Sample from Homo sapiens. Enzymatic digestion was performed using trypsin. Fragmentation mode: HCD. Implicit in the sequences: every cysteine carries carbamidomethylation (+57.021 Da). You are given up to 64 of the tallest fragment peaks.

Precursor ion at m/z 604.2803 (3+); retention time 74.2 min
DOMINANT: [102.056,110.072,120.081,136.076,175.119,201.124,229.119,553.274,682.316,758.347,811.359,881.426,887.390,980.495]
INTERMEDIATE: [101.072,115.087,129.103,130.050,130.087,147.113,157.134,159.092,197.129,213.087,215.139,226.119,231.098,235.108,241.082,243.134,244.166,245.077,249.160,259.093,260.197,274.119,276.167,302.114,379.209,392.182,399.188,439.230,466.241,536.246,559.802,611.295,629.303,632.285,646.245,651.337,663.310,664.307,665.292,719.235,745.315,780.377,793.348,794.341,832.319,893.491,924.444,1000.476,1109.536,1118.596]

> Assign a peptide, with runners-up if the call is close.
{"(carb)-VVHSYEELEENYTR": 0.99}

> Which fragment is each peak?
887.390 = b7 | 811.359 = y6 | 682.316 = y5 | 102.056 = imm. E | 136.076 = imm. Y | 553.274 = y4 | 758.347 = b6 | 175.119 = y1 | 110.072 = imm. H | 439.230 = y3 | 379.209 = b3 | 276.167 = y2 | 466.241 = b4 | 793.348 = y6-H2O | 215.139 = internal EL-CO | 611.295 = b5-H2O | 243.134 = internal EL | 241.082 = internal EE-H2O | 115.087 = a1 | 1000.476 = b8 | 924.444 = y7 | 664.307 = y5-H2O | 629.303 = b5 | 259.093 = internal EE | 536.246 = y4-NH3 | 231.098 = internal EE-CO | 665.292 = y5-NH3

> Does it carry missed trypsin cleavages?
There are none.

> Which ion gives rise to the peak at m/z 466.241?
The ion b4 gives the peak at m/z 466.241; it corresponds to the first 4 residues (VVHS), charge 1+.

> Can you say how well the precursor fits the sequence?
Referenced to the computed m/z of 604.2796, the error is +1.2 ppm.

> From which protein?
Pyruvate carboxylase, mitochondrial (PC, P11498), residues 206 to 219.